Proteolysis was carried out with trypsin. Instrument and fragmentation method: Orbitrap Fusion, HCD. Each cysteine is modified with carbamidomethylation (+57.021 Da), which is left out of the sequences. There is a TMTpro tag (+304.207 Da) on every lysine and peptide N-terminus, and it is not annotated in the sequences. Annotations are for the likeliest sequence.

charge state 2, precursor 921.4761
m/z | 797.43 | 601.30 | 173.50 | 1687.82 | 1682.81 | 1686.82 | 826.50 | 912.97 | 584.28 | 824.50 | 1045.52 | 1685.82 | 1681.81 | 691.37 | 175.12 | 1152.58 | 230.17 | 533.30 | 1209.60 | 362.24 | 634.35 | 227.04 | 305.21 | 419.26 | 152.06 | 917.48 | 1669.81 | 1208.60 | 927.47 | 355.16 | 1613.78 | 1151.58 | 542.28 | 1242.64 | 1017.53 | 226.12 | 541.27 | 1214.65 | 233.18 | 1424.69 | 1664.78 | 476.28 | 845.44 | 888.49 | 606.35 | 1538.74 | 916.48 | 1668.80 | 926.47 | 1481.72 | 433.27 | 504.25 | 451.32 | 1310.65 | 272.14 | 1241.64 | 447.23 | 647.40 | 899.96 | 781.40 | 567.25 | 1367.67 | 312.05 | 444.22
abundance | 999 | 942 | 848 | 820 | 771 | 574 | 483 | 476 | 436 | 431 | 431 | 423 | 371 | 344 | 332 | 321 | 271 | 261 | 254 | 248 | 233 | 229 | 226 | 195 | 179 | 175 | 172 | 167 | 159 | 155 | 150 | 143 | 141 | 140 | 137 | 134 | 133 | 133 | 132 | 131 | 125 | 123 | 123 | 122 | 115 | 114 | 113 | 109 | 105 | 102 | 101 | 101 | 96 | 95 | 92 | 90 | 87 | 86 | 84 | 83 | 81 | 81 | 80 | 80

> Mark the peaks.
y1 175.12
internal PGA 226.12
y2-NH3 272.14
cleaved tag 305.21
internal PGAE 355.16
b1 362.24
b2 419.26
y4 447.23
b3 476.28
y5 504.25
b4 533.30
y6-NH3 584.28
y6 601.30
a5 606.35
b5 634.35
b6 691.37
y8 797.43
b8 845.44
a9 888.49
prec-NH3++ 912.97
b9 916.48
y9 926.47
a10 1017.53
b10 1045.52
y12 1151.58
y13 1208.60
b12 1241.64

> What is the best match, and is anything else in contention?
#1 GGGGTGPGAEPVPGASNR [99%]

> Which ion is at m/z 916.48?
m/z 916.48 is identified as b9, representing the first 9 residues (GGGGTGPGA), charge 1+.

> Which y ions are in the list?
y1, y4, y5, y6, y8, y9, y12 and y13.

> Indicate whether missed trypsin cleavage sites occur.
Zero.